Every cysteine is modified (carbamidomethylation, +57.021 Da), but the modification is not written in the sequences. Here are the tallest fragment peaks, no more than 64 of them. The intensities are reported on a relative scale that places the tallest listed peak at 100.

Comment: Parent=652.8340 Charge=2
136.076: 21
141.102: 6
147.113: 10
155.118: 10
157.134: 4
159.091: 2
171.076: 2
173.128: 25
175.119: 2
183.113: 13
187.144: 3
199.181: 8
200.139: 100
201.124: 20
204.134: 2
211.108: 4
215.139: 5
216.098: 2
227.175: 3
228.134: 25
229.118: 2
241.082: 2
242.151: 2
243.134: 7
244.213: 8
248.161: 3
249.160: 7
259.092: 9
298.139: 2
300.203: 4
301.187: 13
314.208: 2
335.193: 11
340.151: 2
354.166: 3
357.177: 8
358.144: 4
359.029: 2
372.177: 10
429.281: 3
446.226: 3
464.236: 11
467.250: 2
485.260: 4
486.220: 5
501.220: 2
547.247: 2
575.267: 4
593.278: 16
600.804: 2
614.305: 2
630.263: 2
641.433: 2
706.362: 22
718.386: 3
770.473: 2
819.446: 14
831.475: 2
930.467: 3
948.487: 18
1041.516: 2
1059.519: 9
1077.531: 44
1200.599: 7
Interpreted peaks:
y1: 147.113
II-CO internal: 199.181
a2: 200.139
b2-NH3: 211.108
IE-CO internal: 215.139
II internal: 227.175
b2: 228.134
EE-H2O internal: 241.082
IE internal: 243.134
y2: 248.161
EE internal: 259.092
y3: 335.193
b3-NH3: 340.151
IEE-H2O internal: 354.166
b3: 357.177
IEE internal: 372.177
y4-H2O: 446.226
y4: 464.236
IEEI internal: 485.260
b4: 486.220
y5-H2O: 575.267
y5: 593.278
y6: 706.362
y7: 819.446
y8: 948.487
y9-H2O: 1059.519
y9: 1077.531
Best hit: NIEEIIEESTK - near certain
Modified residues: none
Chemical formula: C55H93N13O23
Protein match: Ubiquitin carboxyl-terminal hydrolase (EHI_012290, C4LTM2)
Protein's organism: Entamoeba histolytica
Precursor neutral mass: 1303.653 Da
Stretches of unproven order: N1-I2

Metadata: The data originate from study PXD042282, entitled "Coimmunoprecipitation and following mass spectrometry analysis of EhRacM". Sampled organism(s): Entamoeba histolytica HM-1:IMSS. Sample details: strain: HM-1:IMSS; material: trophozoites; genotype: HA-EhRacM overexpression; treatment: DSP crosslinking; medium: BIS medium; extract: anti-HA co-immunoprecipitation eluate. The peptides result from digestion with trypsin. Spectrometer: Orbitrap Fusion Lumos.